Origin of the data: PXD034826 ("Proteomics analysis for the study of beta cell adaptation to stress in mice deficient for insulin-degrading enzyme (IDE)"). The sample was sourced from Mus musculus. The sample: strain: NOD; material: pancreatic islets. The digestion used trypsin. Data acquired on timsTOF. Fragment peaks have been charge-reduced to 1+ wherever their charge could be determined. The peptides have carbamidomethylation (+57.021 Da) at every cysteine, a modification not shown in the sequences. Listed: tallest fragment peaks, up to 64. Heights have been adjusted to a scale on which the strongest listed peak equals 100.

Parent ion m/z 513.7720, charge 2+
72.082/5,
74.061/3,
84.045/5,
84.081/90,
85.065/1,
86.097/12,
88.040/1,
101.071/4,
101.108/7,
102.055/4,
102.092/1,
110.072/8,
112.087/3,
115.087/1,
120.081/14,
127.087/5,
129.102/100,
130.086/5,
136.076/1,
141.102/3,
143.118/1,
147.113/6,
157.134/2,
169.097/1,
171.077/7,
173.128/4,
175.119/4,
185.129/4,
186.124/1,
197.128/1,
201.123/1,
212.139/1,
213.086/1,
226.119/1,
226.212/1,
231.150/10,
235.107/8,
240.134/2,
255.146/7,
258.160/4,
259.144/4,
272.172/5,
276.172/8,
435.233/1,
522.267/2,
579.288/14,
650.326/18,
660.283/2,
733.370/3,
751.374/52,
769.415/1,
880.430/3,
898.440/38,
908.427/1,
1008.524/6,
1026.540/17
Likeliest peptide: KFTAGSYPR 99%
Mods: none; Chemical formula: C47H71N13O13; Calculated mass: 1025.5294 Da; Bonds covered: 8 of 8; Protein match: Syncollin (Sycn, Q8VCK7); Location: 102-110; Observed mass: 1025.529 Da; Residues whose order the peaks leave open: none
Labelled peaks:
imm T	74.061
imm K-NH3	84.081
a1+	101.108
imm R-NH3	112.087
imm F	120.081
imm Y	136.076
y1+	175.119
y2-NH3+	255.146
b2-H2O+	258.160
b2-NH3+	259.144
y2+	272.172
b2+	276.172
y3+	435.233
y4+	522.267
y5+	579.288
y6+	650.326
y7-H2O+	733.370
y7+	751.374
y8-H2O+	880.430
y8+	898.440
prec+	1026.540